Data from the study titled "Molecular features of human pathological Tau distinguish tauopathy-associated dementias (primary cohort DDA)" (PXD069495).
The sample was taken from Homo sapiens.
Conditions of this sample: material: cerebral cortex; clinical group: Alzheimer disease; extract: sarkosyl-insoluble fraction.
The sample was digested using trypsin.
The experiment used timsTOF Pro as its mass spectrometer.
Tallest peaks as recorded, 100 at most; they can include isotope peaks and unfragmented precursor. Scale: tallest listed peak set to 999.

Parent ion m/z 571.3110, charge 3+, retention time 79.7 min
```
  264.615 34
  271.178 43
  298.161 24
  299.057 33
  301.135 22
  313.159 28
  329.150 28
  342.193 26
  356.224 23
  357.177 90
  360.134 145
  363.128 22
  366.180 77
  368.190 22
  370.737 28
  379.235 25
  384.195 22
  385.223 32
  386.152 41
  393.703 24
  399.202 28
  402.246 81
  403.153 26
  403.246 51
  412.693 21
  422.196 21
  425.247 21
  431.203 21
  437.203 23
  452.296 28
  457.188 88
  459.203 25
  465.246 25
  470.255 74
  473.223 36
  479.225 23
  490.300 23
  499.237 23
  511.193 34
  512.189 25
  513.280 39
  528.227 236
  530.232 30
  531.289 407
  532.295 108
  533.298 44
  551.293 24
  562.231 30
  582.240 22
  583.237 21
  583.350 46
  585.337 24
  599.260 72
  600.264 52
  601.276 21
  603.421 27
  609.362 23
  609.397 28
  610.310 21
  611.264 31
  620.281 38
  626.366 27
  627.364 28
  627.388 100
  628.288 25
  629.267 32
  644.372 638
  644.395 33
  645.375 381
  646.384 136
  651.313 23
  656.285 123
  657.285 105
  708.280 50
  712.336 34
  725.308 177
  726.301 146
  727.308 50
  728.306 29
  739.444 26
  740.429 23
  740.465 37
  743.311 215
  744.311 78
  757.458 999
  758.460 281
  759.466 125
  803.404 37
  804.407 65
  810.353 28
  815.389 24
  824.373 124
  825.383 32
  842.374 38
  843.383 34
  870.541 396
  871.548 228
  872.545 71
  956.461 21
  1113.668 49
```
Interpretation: C(pam)ANPAAGSVILLENLR [almost certain, 99%]
Modifications: propionamide on C1
Formula: C73H126N22O23S
Calculated mass: 1710.9087 Da
Mass error: +1.4 ppm
Intensity explained: 74%
Source protein: Phosphoglycerate kinase 1 (PGK1, P00558)
Protein positions: 108-123
Protein's organism: Homo sapiens
Peptide ends: one end was not made by the enzyme
Residues the ladder does not order: C1-N3, N14-R16
Explained peaks: 271.178 is y2-NH3; 357.177 is int LEN; 360.134 is b3; 379.235 is y6²⁺; 385.223 is y3-NH3; 402.246 is y3; 457.188 is b4; 511.193 is b5-NH3; 513.280 is y4-H2O; 528.227 is b5; 531.289 is y4; 532.295 is y4 isotope; 533.298 is y4 2nd isotope; 582.240 is b6-NH3; 599.260 is b6; 600.264 is b6 isotope; 626.366 is y5-H2O; 628.288 is a7; 644.372 is y5; 645.375 is y5 isotope; 646.384 is y5 2nd isotope; 656.285 is b7; 657.285 is b7 isotope; 725.308 is b8-H2O; 739.444 is y6-H2O; 740.429 is y6-NH3; 743.311 is b8; 744.311 is b8 isotope; 757.458 is y6; 758.460 is y6 isotope; 759.466 is y6 2nd isotope; 824.373 is b9-H2O; 825.383 is b9-H2O isotope; 842.374 is b9; 843.383 is b9 isotope; 870.541 is y7; 871.548 is y7 isotope; 872.545 is y7 2nd isotope; 1113.668 is y10